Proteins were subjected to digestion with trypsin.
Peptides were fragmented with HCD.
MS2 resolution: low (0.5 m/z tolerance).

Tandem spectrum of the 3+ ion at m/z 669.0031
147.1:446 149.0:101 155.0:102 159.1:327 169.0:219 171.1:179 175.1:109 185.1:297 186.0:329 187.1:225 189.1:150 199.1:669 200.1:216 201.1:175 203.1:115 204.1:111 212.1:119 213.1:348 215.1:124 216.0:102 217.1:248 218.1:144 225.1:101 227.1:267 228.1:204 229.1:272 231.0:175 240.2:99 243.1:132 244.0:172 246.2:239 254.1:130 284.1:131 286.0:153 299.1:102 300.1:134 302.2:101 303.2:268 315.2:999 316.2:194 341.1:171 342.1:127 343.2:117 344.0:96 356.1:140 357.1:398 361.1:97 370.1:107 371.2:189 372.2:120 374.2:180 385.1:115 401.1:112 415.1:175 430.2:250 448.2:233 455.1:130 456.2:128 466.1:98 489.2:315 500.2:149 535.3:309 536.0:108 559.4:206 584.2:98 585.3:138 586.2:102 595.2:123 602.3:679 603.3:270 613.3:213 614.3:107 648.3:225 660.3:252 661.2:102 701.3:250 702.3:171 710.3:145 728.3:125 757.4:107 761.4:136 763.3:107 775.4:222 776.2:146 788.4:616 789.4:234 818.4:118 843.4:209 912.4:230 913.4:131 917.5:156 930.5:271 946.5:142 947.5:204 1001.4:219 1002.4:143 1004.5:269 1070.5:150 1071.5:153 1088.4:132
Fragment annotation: 147.1 = y1, 246.2 = y2, 374.2 = y3, 489.2 = y4, 602.3 = y5, 701.3 = y6, 788.4 = y7, 917.5 = y8, 1004.5 = y9, 371.2 = b3, 186.0 = b3^2, 500.2 = b4, 613.3 = b5, 728.3 = b6, 843.4 = b7, 1001.4 = b9, 229.1 = y2-NH3, 710.3 = b6-H2O, 912.4 = b8-H2O, 1070.5 = b10-H2O, 585.3 = y5-NH3 or a5, 603.3 = y5+i, 614.3 = b5+i, 789.4 = y7+i, 1002.4 = b9+i
ID: KELEIDDSASESVLDQVK (confident)
Mods: none
Formula: C84H141N21O35
Monoisotopic mass: 2003.9899 Da
Precursor mass error: -1.2 ppm
Matched intensity: 32%
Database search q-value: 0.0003
Neutral mass: 2003.987 Da
Order not shown by the fragments: K1-L3, S8-A9